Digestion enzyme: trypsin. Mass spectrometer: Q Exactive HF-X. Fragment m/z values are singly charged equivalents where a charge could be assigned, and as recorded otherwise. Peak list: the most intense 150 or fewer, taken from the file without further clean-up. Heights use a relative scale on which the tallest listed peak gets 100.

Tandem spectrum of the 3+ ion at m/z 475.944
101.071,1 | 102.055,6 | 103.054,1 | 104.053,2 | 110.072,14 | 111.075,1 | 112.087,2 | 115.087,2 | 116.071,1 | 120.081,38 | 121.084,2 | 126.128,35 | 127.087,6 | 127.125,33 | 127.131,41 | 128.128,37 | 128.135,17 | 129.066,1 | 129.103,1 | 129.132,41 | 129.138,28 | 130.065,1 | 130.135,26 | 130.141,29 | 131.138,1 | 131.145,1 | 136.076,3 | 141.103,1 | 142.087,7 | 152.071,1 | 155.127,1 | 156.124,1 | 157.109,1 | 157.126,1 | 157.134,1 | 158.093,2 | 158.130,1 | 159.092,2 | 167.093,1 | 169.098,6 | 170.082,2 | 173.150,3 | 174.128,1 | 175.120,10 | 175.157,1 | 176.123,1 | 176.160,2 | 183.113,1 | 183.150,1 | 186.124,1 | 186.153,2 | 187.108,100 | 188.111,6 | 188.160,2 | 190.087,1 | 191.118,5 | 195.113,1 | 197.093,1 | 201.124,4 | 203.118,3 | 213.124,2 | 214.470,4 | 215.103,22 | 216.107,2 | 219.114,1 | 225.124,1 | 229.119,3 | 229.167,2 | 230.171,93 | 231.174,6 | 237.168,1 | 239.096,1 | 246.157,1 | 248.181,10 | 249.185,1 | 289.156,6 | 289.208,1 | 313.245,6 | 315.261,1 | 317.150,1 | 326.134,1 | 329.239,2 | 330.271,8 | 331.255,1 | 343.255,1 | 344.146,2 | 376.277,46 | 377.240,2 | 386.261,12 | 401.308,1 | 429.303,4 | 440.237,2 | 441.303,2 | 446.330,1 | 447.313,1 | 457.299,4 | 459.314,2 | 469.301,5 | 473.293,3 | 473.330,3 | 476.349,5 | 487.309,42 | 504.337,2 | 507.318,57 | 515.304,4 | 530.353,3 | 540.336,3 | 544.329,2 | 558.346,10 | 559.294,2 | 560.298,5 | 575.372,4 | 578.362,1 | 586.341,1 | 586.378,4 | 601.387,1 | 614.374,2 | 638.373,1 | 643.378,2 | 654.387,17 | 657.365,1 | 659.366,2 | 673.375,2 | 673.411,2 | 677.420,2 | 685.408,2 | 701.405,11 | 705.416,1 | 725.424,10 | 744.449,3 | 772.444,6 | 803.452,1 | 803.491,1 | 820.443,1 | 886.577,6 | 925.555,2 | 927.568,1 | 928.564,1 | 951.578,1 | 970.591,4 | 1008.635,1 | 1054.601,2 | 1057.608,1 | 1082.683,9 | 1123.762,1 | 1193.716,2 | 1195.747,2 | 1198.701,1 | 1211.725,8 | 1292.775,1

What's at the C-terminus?
K, that is, lysine.

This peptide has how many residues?
8 amino acid residues.

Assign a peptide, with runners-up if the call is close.
DVEK[+229.1629]AFMK[+229.1629]
Confidence in the match: 99%
Other candidates: n/a

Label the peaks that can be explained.
187.108 [a2], 230.171 [intact tag], 507.318 [y2], 376.277 [y1], 487.309 [internal EK[+229.1629]], 129.132 [tag reporter], 127.131 [tag reporter], 120.081 [immonium F], 128.128 [tag reporter], 126.128 [tag reporter], 127.125 [tag reporter], 130.141 [tag reporter], 129.138 [tag reporter], 130.135 [tag reporter], 215.103 [b2], 128.135 [tag reporter], 654.387 [y3], 701.405 [b4], 558.346 [internal EK[+229.1629]A], 725.424 [y4], 1082.683 [y5], 1211.725 [y6], 188.111 [a2 13C], 772.444 [b5], 231.174 [intact tag 13C], 102.055 [immonium E], 191.118 [internal AF-CO], 469.301 [internal EK[+229.1629]-H2O], 429.303 [internal K[+229.1629]A], 201.124 [internal VE-CO], 586.378 [internal VEK[+229.1629]], 229.119 [internal VE], 744.449 [a5], 540.336 [internal EK[+229.1629]A-H2O], 121.084 [immonium F 13C], 216.107 [b2 13C], 104.053 [immonium M], 673.411 [a4], 344.146 [b3], 1193.716 [y6-H2O], 459.314 [internal EK[+229.1629]-CO], 131.138 [tag reporter], 219.114 [internal AF], 401.308 [internal K[+229.1629]A-CO], 197.093 [b2-H2O], 1292.775 [y7-H2O], 705.416 [internal EK[+229.1629]AF], 326.134 [b3-H2O], 131.145 [tag reporter]

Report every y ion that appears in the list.
y1, y2, y3, y4, y5 and y6.

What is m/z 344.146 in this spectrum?
The signal at m/z 344.146 corresponds to b3, namely the first 3 residues (DVE), charge 1+.

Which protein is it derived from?
Hydroxymethylglutaryl-CoA synthase, cytoplasmic (HMGCS1, Q01581), residues 314 to 321.

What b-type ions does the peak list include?
b2, b3, b4 and b5.